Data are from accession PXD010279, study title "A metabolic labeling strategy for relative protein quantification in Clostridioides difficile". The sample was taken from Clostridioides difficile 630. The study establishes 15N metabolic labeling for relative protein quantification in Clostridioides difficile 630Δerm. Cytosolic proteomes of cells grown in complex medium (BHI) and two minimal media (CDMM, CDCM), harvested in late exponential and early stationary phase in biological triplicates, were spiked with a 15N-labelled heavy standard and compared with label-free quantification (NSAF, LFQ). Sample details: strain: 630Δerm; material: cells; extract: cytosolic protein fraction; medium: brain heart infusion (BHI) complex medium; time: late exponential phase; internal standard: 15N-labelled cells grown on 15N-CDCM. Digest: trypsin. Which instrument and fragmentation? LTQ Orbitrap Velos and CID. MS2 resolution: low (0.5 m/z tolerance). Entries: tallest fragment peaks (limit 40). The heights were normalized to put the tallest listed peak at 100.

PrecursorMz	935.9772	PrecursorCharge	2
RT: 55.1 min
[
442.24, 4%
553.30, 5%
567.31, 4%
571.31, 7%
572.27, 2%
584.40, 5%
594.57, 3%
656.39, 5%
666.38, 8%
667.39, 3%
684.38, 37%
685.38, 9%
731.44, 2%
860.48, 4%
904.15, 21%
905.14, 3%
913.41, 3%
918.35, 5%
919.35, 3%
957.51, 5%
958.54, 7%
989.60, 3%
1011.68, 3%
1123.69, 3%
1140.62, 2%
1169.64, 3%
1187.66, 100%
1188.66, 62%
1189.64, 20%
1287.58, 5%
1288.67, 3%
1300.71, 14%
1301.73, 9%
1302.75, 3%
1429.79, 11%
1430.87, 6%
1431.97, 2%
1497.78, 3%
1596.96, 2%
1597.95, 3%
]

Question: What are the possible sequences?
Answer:
  GDLGVEIPTEEM[Oxidation]PIVQK	0.99

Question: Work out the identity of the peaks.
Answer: b5 = 442.24, b6-18 = 553.30, y5-17 = 567.31, b6 = 571.31, b6+i = 572.27, y5 = 584.40, y10^2 = 594.57, a7 = 656.39, b7-18 = 666.38, b7 = 684.38, b7+i = 685.38, y6 = 731.44, y7 = 860.48, y8 = 989.60, b11 = 1140.62, y10-18 = 1169.64, y10 = 1187.66, y10+i = 1188.66, b12 = 1287.58, b12+i = 1288.67, y11 = 1300.71, y11+i = 1301.73, y12 = 1429.79, y12+i = 1430.87, b14 = 1497.78

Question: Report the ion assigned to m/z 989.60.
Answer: The m/z 989.60 peak is y8, meaning the last 8 residues (EEMPIVQK), charge 1+.